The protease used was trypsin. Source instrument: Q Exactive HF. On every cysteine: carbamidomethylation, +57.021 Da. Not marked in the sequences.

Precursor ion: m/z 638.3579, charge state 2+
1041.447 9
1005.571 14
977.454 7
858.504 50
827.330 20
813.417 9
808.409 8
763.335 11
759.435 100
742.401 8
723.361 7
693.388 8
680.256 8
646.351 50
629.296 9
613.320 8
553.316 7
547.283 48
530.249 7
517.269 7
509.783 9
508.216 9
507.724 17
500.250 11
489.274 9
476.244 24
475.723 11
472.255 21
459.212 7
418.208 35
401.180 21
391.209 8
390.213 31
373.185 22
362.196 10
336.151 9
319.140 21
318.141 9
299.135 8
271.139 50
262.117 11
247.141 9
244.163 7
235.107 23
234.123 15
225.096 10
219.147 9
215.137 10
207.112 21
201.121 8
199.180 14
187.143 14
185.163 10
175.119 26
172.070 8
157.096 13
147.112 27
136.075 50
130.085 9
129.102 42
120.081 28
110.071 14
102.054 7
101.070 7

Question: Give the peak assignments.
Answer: 147.112 [y1 +K]; 476.244 [y4 +NNT]; 547.283 [y5 +A]; 646.351 [y6 +V]; 759.435 [y7 +L]; 858.504 [y8 +V]; 1005.571 [y9 +F]; 157.096 [b2 +VG]; 271.139 [b3 +N]; 418.208 [b4 +F]; 130.085 [y1-NH3]; 742.401 [y7-NH3]; 401.180 [b4-NH3]; 500.250 [b5-NH3]; 129.102 [a2]; 390.213 [a4]; 172.070 [int(GN)]; 234.123 [int(NF-CO)]; 262.117 [int(NF)]; 319.140 [int(GNF)]; 120.081 [imm. F]

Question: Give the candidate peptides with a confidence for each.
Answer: VGNFVLVANNTK
Probability: 99%
Other candidates: -